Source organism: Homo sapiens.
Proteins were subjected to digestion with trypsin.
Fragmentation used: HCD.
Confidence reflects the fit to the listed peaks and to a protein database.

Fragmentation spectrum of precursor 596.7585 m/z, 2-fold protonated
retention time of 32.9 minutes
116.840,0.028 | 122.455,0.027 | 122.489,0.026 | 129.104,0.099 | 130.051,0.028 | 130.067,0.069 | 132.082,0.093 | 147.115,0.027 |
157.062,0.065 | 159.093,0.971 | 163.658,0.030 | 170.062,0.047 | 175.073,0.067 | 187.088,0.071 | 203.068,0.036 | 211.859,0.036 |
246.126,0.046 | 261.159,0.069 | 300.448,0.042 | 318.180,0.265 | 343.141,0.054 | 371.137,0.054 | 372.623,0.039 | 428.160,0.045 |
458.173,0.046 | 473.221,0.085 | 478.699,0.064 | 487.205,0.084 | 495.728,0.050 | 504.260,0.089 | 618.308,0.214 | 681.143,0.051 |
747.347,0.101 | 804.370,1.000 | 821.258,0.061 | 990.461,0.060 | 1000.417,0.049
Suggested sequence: N[Deamidated]SWGENWGNK
Probability: 99%
Formula: C52H69N15O18
Explained intensity: 73%
Source protein: Cathepsin K (CTSK, P43235)
Position in protein: 296-305
Observed mass: 1191.502 Da
Matched peaks: y1 at 147.12, y2 at 261.16, y3 at 318.18, y4 at 504.26, y5 at 618.31, y6 at 747.35, y7 at 804.37, y8 at 990.46, y8^2 at 495.73, b2 at 203.07, y1-H2O at 129.10, b3-H2O at 371.14, b4-H2O at 428.16, a2 at 175.07, imm(W) at 159.09